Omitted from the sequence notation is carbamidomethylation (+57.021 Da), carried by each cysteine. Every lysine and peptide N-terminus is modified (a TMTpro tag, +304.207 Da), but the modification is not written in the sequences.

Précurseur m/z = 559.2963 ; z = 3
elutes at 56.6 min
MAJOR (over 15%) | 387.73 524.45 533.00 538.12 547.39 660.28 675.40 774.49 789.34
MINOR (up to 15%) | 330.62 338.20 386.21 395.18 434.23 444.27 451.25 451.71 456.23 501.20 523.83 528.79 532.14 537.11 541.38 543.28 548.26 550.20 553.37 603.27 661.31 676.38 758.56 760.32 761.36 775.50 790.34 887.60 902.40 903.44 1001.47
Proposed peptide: EIQVLEGM(+15.99)SHGR
Reliability: 99%
Matched intensity: 56%
Bonds covered: 8 of 11
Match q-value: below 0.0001
Source protein: DNA-binding response regulator, LuxR family (KY5_4856, A0A291QEG1)
Protein positions: 146-157
Taxon: Streptomyces formicae
Precursor neutral mass: 1674.867 Da
Peak labels: 456.23 y4+; 603.27 y5+; 660.28 y6+; 330.62 y6++; 789.34 y7+; 395.18 y7++; 902.40 y8+; 451.71 y8++; 1001.47 y9+; 501.20 y9++; 434.23 b1+; 547.39 b2+; 675.40 b3+; 338.20 b3++; 774.49 b4+; 387.73 b4++; 887.60 b5+; 444.27 b5++; 386.21 y7-H2O++; 548.26 b2+ iso1; 661.31 y6+ iso1; 676.38 b3+ iso1; 775.50 b4+ iso1; 790.34 y7+ iso1; 903.44 y8+ iso1

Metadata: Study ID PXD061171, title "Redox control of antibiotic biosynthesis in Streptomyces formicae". Material from Streptomyces formicae was analysed. Enzymatic digestion was performed using trypsin. Spectra were recorded on Orbitrap Eclipse using CID fragmentation. Fragments were measured at unit resolution, so match them within 0.5 m/z.